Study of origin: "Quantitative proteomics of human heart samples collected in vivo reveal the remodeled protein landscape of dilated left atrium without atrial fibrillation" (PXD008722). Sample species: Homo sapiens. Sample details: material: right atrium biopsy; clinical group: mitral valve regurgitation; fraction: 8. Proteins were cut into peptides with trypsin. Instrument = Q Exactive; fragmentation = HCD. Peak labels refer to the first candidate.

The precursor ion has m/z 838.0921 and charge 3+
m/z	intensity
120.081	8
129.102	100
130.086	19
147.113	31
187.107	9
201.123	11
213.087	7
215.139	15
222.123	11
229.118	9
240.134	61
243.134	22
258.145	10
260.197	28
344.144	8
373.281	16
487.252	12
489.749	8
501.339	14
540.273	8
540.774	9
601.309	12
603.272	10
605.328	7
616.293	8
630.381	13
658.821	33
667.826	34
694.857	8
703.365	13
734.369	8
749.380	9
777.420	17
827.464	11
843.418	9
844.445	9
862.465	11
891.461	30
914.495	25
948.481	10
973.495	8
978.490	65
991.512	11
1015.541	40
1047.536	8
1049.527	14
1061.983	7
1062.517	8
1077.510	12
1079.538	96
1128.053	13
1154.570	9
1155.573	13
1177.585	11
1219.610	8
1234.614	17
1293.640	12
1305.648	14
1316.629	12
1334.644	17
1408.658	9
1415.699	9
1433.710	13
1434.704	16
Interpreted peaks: 147.113 [y(1)], 260.197 [y(2)], 373.281 [y(3)], 501.339 [y(4)], 630.381 [y(5)], 777.420 [y(6)], 891.461 [y(7)], 978.490 [y(8)], 489.749 [y(8)++], 1079.538 [y(9)], 540.273 [y(9)++], 1293.640 [y(11)], 1408.658 [y(12)], 1128.053 [y(19)++], 258.145 [b(2)], 749.380 [b(6)], 862.465 [b(7)], 991.512 [b(8)], 1219.610 [b(10)], 1334.644 [b(11)], 667.826 [b(11)++], 1433.710 [b(12)], 129.102 [y(1)-H2O], 130.086 [y(1)-NH3], 827.464 [y(7)-CH4SO], 914.495 [y(8)-CH4SO], 1015.541 [y(9)-CH4SO], 1062.517 [y(9)-NH3], 240.134 [b(2)-H2O], 603.272 [b(5)-H2O], 973.495 [b(8)-H2O], 487.252 [b(8)-H2O++], 601.309 [b(10)-H2O++], 1316.629 [b(11)-H2O], 658.821 [b(11)-H2O++], 1415.699 [b(12)-H2O], 1061.983 [b(18)-NH3++], 201.123 [int. VT], 215.139 [int. LE-CO], 229.118 [int. LD], 243.134 [int. LE], 344.144 [int. LDD], 120.081 [immonium F], 540.774 [y(9)++ 13C], 1434.704 [b(12) 13C]
Proposed peptide: EKSEFKLELDDVTSNM[Oxidation]EQIIK, probability 99%
Monoisotopic mass: 2511.2414 Da | Precursor neutral mass: 2511.254 Da | Residues the ladder does not order: E1-K2, S3-K6